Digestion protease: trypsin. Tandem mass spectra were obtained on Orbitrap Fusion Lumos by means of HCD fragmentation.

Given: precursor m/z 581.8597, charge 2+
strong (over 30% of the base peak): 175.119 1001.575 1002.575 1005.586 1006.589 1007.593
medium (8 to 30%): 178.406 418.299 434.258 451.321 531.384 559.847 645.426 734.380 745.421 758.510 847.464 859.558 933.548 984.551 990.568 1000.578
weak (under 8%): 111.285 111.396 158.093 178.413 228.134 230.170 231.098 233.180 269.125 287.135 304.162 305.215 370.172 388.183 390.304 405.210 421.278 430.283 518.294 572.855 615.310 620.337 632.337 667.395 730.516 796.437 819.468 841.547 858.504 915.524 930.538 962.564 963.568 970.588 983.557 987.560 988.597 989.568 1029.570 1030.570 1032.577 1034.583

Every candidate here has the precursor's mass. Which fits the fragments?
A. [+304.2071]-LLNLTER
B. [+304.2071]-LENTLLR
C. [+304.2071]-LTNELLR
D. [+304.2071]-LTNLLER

It is A, [+304.2071]-LLNLTER. Matched b and y ions per candidate: 12 for A, 4 for B, 4 for C and 6 for D.

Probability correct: 0.95
Runners-up: [+304.2071]-ILNLTER - 0.05
Peak annotations (best match):
175.119 → y1+
304.162 → y2+
405.210 → y3+
518.294 → y4+
632.337 → y5+
745.421 → y6+
418.299 → b1+
531.384 → b2+
645.426 → b3+
758.510 → b4+
859.558 → b5+
988.597 → b6+
158.093 → y1-NH3+
287.135 → y2-NH3+
388.183 → y3-NH3+
615.310 → y5-NH3+
841.547 → b5-H2O+
970.588 → b6-H2O+
390.304 → a1+
730.516 → a4+
572.855 → parent-H2O++
305.215 → tag ion
Looks chimeric with: [+304.2071]-EWNIVESEK[+304.2071] [z=3] - y1+ 451.321, b2+ 620.337, y3+ 667.395, b3+ 734.380, y4+ 796.437, b4+ 847.464